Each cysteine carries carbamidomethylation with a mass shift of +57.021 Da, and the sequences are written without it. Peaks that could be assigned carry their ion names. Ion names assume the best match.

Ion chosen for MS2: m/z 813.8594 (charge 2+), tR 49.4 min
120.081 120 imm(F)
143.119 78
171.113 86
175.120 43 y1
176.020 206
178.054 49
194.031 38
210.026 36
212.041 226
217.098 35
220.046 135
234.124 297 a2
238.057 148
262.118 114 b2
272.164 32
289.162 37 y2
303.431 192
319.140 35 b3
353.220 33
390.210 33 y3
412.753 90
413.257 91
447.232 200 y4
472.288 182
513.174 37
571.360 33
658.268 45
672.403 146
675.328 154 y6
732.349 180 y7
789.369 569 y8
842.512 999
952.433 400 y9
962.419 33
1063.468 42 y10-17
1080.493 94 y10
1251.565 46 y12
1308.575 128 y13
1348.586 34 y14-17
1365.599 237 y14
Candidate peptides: {"NFGGGNQYGGPMGTNR": "firm, 99%"}
PTMs: none | Error: +2.3 ppm | Explained intensity: 48% | Bonds covered: 12 of 15 | Protein: Uncharacterized protein, isoform A (Dvir\GJ13096, B4LEZ0) | Location: 42-57 | Protein's organism: Drosophila virilis | Measured neutral mass: 1625.704 Da | Residues whose order the peaks leave open: N1-F2, G5-N6, P11-M12

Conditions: The sample material stems from Drosophila virilis. Recorded for this sample: treatment: FLAG pull-down of MSL2vir-FLAG; extract: anti-FLAG affinity purification, on-bead tryptic digest. Digestion enzyme: trypsin. Acquisition details: instrument Q Exactive HF, fragmentation HCD.